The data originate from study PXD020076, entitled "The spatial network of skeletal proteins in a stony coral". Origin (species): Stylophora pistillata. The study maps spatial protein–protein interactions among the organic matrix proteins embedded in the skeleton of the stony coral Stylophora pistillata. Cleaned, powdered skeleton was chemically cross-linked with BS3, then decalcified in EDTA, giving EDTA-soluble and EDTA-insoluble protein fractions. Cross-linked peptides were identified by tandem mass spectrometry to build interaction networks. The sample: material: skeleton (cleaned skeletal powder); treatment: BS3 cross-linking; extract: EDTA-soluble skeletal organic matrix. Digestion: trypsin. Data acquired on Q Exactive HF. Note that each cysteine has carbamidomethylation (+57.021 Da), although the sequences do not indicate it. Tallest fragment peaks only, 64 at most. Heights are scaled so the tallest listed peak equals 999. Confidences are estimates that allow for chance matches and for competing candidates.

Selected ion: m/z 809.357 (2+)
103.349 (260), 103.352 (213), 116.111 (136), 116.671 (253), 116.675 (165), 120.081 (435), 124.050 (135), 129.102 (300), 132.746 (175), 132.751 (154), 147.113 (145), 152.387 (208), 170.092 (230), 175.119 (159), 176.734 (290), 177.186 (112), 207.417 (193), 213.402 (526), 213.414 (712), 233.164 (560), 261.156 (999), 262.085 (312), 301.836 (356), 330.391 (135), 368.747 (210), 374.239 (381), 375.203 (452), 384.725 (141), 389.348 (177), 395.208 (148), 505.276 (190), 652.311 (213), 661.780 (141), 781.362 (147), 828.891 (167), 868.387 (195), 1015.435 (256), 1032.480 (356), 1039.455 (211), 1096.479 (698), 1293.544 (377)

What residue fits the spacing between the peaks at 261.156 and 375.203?
The two peaks differ by 114.047; this matches asparagine (N), residue mass 114.043.

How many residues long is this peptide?
Length: 14 residues.

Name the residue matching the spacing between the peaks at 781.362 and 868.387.
Difference 87.025, in line with serine (S) (residue mass 87.032).

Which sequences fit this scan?
IFNM[Oxidation]GGNSEM[Oxidation]MLNK
Posterior probability: 0.90
Not ruled out: IFNM[Oxidation]GGNSEMM[Oxidation]LNK, 0.05
Too few site-determining ions to place the modification firmly.

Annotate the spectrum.
| m/z | ion |
|---|---|
| 120.081 | immonium F |
| 129.102 | y1-H2O |
| 147.113 | y1 |
| 233.164 | a2 |
| 261.156 | b2 |
| 262.085 | int(M[Oxidation]GG) |
| 374.239 | y3 |
| 375.203 | b3 |
| 505.276 | y4 |
| 652.311 | y5 |
| 781.362 | y6 |
| 868.387 | y7 |
| 1032.480 | y10-CH4SO |
| 1039.455 | y9 |
| 1096.479 | y10 |

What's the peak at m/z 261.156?
That's b2 at m/z 261.156, in other words the first 2 residues (IF), charge 1+.

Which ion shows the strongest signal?
That peak, m/z 261.156, is b2: the first 2 residues (IF), charge 1+.

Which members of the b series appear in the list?
b2 and b3.